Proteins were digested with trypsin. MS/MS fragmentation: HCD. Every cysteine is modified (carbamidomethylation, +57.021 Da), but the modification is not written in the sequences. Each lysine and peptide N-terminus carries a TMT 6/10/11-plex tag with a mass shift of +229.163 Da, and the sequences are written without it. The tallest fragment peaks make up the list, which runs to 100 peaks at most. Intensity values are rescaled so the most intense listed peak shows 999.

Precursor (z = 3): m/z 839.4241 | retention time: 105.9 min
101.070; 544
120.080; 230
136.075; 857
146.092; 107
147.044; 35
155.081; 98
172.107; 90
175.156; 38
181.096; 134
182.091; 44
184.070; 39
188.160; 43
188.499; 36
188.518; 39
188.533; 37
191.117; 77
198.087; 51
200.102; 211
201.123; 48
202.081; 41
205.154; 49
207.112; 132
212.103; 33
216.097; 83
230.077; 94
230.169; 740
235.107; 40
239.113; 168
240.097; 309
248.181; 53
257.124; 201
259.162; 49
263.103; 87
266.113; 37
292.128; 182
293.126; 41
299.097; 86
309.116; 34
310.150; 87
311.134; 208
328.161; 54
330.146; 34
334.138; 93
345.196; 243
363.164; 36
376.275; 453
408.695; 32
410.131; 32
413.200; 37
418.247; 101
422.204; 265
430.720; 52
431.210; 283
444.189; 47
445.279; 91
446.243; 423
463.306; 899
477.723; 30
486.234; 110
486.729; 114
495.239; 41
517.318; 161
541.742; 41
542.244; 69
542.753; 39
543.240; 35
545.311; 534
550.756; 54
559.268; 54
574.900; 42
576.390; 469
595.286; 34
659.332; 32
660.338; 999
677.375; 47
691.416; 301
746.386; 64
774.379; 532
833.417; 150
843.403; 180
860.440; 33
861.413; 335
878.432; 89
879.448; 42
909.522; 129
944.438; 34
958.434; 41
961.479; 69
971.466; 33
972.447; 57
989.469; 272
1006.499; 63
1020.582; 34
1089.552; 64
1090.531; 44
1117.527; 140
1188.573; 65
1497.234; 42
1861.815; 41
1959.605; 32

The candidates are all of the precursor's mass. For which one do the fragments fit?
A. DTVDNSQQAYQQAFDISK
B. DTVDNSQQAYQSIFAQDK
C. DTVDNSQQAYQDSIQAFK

Candidate A. Matching b and y ions: 14 for A, 10 for B and 10 for C.

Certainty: 99%
Ions assigned:
- 101.070: imm(Q)
- 120.080: imm(F)
- 136.075: imm(Y)
- 172.107: QA-CO internal
- 184.070: NS-H2O internal
- 198.087: SQ-H2O internal
- 200.102: QA internal
- 201.123: TV internal
- 202.081: NS internal
- 207.112: AY-CO internal
- 216.097: SQ internal
- 230.077: DN internal
- 230.169: whole tag
- 235.107: AY internal
- 257.124: QQ internal
- 263.103: FD internal
- 292.128: YQ internal
- 293.126: YQ internal M+1
- 328.161: QQA internal
- 334.138: AFD internal
- 345.196: b1
- 363.164: QAY internal
- 376.275: y1
- 418.247: a2
- 446.243: b2
- 463.306: y2
- 517.318: a3
- 545.311: b3
- 576.390: y3
- 660.338: b4
- 691.416: y4
- 746.386: a5
- 774.379: b5
- 833.417: parent-H2O^3
- 843.403: b6-H2O
- 861.413: b6
- 909.522: y6
- 961.479: a7
- 971.466: b7-H2O
- 972.447: b7-NH3
- 989.469: b7
- 1117.527: b8
- 1188.573: b9